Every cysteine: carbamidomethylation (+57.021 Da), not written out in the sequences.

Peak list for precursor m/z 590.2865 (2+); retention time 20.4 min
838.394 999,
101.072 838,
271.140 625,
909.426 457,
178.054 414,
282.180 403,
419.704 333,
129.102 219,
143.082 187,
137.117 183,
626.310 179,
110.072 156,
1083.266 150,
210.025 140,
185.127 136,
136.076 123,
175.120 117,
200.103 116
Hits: {"AAQAPDGASEPR(+10)": 0.99}
PTMs: a heavy SILAC label on R12
Calculated mass: 1178.5555 Da
Share of listed intensity explained: 74%
Bond coverage: 6 of 11
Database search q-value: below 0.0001
Source protein: Breakpoint cluster region protein (BCR, P11274)
Residues: 80-91
Stretches of unproven order: P5-D6, G7-E10
Assigned peaks:
m/z 185.13: y1 +R(+10)
m/z 282.18: y2 +P
m/z 626.31: y6
m/z 838.39: y8 +PD
m/z 419.70: y8^2+
m/z 909.43: y9 +A
m/z 143.08: b2 +AA
m/z 271.14: b3 +Q
m/z 200.10: int(AQ)
m/z 101.07: immonium Q

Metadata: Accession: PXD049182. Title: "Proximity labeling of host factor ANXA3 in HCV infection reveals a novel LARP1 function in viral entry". The sample: organism: Homo sapiens; hepatitis C virus; strain: Huh7.5; material: cell lysate streptavidin pull-down; extract: biotinylated proteins, streptavidin enrichment, in-gel trypsin digest. Enzyme: trypsin. Instrument: Q Exactive (fragmentation by HCD).